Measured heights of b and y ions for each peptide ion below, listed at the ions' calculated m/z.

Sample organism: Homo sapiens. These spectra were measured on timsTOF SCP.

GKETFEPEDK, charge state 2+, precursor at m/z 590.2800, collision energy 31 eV
262.1397 90 y2
315.1663 76 b3
391.1823 27 y3
416.2140 60 b4
488.2351 100 y4
617.2777 74 y5
692.3250 48 b6
764.3461 87 y6
865.3938 62 y7
918.4203 34 b8
994.4364 18 y8
1033.4473 71 b9

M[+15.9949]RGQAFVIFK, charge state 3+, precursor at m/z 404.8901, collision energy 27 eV
294.1812 100 y2
361.1653 59 b3
407.2653 39 y3
489.2238 84 b4
506.3337 72 y4
560.2609 36 b5
653.4021 93 y5
724.4392 60 y6

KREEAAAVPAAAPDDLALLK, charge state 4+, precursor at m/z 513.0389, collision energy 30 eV
343.1850 35 b6++
373.2809 16 y3
378.7036 28 b7++
414.2459 28 b3
428.2378 31 b8++
442.7580 100 y8++
444.3181 26 y4
476.7642 14 b9++
478.2766 30 y9++
512.2827 18 b10++
543.2885 14 b4
547.8013 24 b11++
549.3137 20 y11++
557.4021 23 y5
583.3198 29 b12++
672.4291 3 y6
685.3628 14 b6
756.3999 29 b7
787.4560 24 y7
855.4683 21 b8
884.5088 25 y8
955.5459 24 y9
1026.5830 9 y10

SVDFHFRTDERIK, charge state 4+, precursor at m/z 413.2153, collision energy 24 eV
273.1739 87 y4++
459.2618 90 y7++
532.7960 100 y8++
545.3406 70 y4
553.2567 35 b9++
601.3254 52 y9++
674.8597 57 y10++
732.3731 74 y11++
1234.5487 6 b10

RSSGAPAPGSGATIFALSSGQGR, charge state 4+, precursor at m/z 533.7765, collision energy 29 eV
331.1725 39 b3
463.2279 50 b11++
556.2838 100 b6
591.2845 44 y6
676.3519 29 y14++
679.3466 90 b15++
704.3686 14 y7
771.4072 32 b17++
837.4339 26 y18++
858.4392 22 b19++